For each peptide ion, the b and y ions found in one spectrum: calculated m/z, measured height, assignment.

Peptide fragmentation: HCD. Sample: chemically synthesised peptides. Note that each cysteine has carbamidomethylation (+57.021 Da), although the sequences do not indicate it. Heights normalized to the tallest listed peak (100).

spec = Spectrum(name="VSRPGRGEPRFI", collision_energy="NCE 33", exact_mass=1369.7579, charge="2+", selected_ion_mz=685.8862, x=[532.324, 839.448, 546.805, 343.209, 1028.564, 620.339, 710.406, 514.785, 718.388, 653.384, 592.836], relInt=[100, 48, 34, 22, 19, 17, 13, 11, 8, 8, 6], label=["y4", "b8", "b10^2+", "b3", "y9", "b11^2+", "b7", "y9^2+", "y6", "b6", "y10^2+"])

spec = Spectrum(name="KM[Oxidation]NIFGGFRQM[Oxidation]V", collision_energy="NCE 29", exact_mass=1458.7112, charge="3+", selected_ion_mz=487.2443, x=[503.265, 810.393, 598.306, 671.823, 753.371, 390.181, 549.281, 118.086, 650.333, 696.350, 764.376, 534.276, 354.181, 265.122, 325.670, 707.354, 276.138, 405.700, 382.692, 957.461, 377.189, 479.234, 348.679, 393.180, 456.226, 252.136], relInt=[100, 57, 33, 16, 13, 12, 10, 9, 9, 7, 7, 6, 4, 4, 4, 4, 3, 3, 3, 3, 3, 3, 2, 1, 1, 1], label=["b4", "y7", "b10^2+", "b11^2+", "y6", "b3", "y4", "y1", "b5", "y5", "b7", "b9^2+", "b6^2+", "y2", "b5^2+", "b6", "b2", "y7^2+", "b7^2+", "y8", "y6^2+", "y8^2+", "y5^2+", "y3", "b8^2+", "b4^2+"])

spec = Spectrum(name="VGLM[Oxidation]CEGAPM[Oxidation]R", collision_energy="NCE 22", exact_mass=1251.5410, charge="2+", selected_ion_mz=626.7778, x=[419.207, 492.191, 548.733, 577.244, 577.247, 836.339, 547.266, 834.348, 417.217, 676.308, 983.374, 706.290, 270.181, 490.244, 175.119, 763.311, 1078.437, 1153.480, 157.097, 322.154, 418.673, 1096.458], relInt=[100, 57, 55, 50, 50, 47, 45, 42, 32, 20, 17, 17, 14, 14, 9, 6, 4, 4, 3, 2, 2, 1], label=["y3", "y8^2+", "y9^2+", "y10^2+", "b5", "y7", "y5", "b8", "b4", "y6", "y8", "b6", "b3", "y4", "y1", "b7", "b10", "y10", "b2", "y2", "y7^2+", "y9"])

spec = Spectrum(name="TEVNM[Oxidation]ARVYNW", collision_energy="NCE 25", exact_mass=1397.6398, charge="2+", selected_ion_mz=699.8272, x=[231.098, 1069.488, 1080.514, 319.140, 1168.557, 205.097, 917.451, 1194.557, 597.782, 808.410, 584.782, 330.166, 955.445, 737.373, 818.383, 482.203, 591.244, 459.229, 540.761, 444.209, 535.248, 581.272, 409.695, 662.281, 649.303, 1297.599, 478.226], relInt=[100, 57, 51, 49, 40, 30, 29, 29, 28, 26, 19, 19, 17, 17, 14, 12, 7, 7, 6, 5, 5, 5, 5, 2, 1, 1, 1], label=["b2", "y8", "b9", "y2", "y9", "y1", "b8", "b10", "b10^2+", "y6", "y9^2+", "b3", "y7", "y5", "b7", "y3", "b5", "b8^2+", "b9^2+", "b4", "y8^2+", "y4", "b7^2+", "b6", "y10^2+", "y10", "y7^2+"])

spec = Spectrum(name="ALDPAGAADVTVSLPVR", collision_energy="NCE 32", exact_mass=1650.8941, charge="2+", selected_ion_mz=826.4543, x=[1184.663, 1056.605, 175.119, 771.472, 985.568, 676.880, 1352.753, 371.240, 571.356, 1255.700, 870.541, 1127.642, 185.128, 300.155, 670.425, 484.324], relInt=[100, 85, 72, 62, 57, 54, 52, 50, 48, 44, 38, 37, 37, 36, 25, 24], label=["y12", "y10", "y1", "y7", "y9", "y14^2+", "y14", "y3", "y5", "y13", "y8", "y11", "b2", "b3", "y6", "y4"])

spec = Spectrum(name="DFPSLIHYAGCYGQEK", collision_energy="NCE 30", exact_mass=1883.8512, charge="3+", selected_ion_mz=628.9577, x=[811.885, 912.388, 763.359, 1075.451, 841.351, 606.759, 1212.510, 263.103, 461.235, 719.843, 147.113, 624.299, 663.301, 276.155, 784.329, 538.229, 1325.594], relInt=[100, 61, 54, 52, 47, 42, 34, 22, 19, 18, 16, 15, 12, 10, 6, 3, 3], label=["y14^2+", "y8", "y13^2+", "y9", "y7", "y10^2+", "y10", "b2", "y4", "y12^2+", "y1", "y5", "y11^2+", "y2", "y6", "y9^2+", "y11"])

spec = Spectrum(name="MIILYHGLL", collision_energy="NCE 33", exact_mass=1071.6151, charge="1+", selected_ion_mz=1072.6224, x=[439.266, 358.216, 828.444, 471.300, 245.132, 771.422, 602.330, 941.528, 634.363, 715.414, 302.207], relInt=[100, 83, 50, 44, 41, 33, 30, 29, 18, 15, 2], label=["y4", "b3", "b7", "b4", "b2", "b6", "y5", "b8", "b5", "y6", "y3"])

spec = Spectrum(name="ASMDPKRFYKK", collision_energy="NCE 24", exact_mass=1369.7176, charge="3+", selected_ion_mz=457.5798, x=[606.832, 650.348, 483.798, 541.311, 159.076, 612.813, 405.144, 147.113, 275.208, 393.700, 290.117, 966.588, 371.224], relInt=[100, 91, 61, 29, 19, 16, 6, 6, 1, 1, 1, 1, 1], label=["y9^2+", "y10^2+", "y7^2+", "y8^2+", "b2", "b10^2+", "b4", "y1", "y2", "b7^2+", "b3", "y7", "y5^2+"])

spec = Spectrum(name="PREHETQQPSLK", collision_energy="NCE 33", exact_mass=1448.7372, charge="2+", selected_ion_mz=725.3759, x=[1006.470, 444.282, 503.739, 595.781, 147.113, 878.411, 652.323, 260.197, 1303.639, 649.305, 552.265, 254.161, 520.263, 347.229, 801.446, 1196.591, 439.709], relInt=[100, 81, 68, 35, 32, 28, 23, 18, 18, 16, 13, 11, 11, 10, 10, 8, 8], label=["b8", "y4", "b8^2+", "b10^2+", "y1", "b7", "b11^2+", "y2", "b11", "b5", "b9^2+", "b2", "b4", "y3", "y7", "y10", "b7^2+"])

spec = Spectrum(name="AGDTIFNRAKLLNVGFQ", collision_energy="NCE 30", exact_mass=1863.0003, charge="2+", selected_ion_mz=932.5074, x=[147.076, 294.145, 345.140, 1074.569, 450.235, 1300.737, 1187.653, 351.166, 946.474, 757.428, 1414.780, 458.225, 564.278, 810.965, 875.437, 244.093, 650.872, 859.473, 707.894, 785.939, 594.330, 677.362, 1406.790, 868.478, 1259.722, 129.066, 790.446, 1570.870, 1513.849, 605.293, 703.899, 630.365, 537.788, 1145.679, 760.441], relInt=[100, 64, 63, 44, 40, 40, 39, 35, 35, 27, 26, 25, 25, 24, 24, 23, 20, 20, 19, 16, 16, 15, 15, 12, 11, 7, 7, 7, 5, 5, 4, 4, 4, 4, 3], label=["y1", "y2", "b4", "b10", "y4", "b12", "b11", "y3", "b9", "b14^2+", "b13", "b5", "y5", "y14^2+", "b8", "b3", "b12^2+", "b16^2+", "b13^2+", "b15^2+", "b11^2+", "y6", "y12", "y15^2+", "y11", "b2", "y7", "b15", "b14", "b6", "y12^2+", "y11^2+", "b10^2+", "y10", "y13^2+"])

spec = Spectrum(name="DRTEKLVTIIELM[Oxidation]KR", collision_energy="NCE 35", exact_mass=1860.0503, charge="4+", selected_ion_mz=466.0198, x=[630.321, 372.206, 692.376, 510.300, 502.226, 805.460, 403.234, 563.333, 175.119, 421.740, 459.776, 303.214, 559.834, 528.806, 282.170, 472.264, 743.405, 272.135, 373.183, 918.544, 346.692, 842.473, 585.348, 315.664, 1019.592, 225.628, 649.869, 943.521, 1056.605, 411.253, 152.111], relInt=[100, 75, 67, 65, 62, 55, 54, 47, 41, 32, 29, 28, 28, 26, 23, 22, 22, 14, 10, 9, 9, 8, 6, 5, 5, 5, 5, 3, 2, 1, 1], label=["b5", "b6^2+", "y5", "y8^2+", "b4", "y6", "y6^2+", "y4", "y1", "b7^2+", "y7^2+", "y2", "y9^2+", "b9^2+", "y4^2+", "b8^2+", "b6", "b2", "b3", "y7", "y5^2+", "b7", "b10^2+", "b5^2+", "y8", "y3^2+", "b11^2+", "b8", "b9", "y10^3+", "y2^2+"])

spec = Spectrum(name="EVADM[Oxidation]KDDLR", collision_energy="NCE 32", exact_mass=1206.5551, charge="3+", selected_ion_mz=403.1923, x=[288.203, 518.257, 397.197, 646.352, 175.119, 403.230, 454.711, 490.229, 323.680, 229.118, 793.387, 539.763, 908.414], relInt=[100, 30, 28, 22, 21, 15, 15, 14, 7, 2, 2, 1, 1], label=["y2", "y4", "y6^2+", "y5", "y1", "y3", "y7^2+", "y8^2+", "y5^2+", "b2", "y6", "y9^2+", "y7"])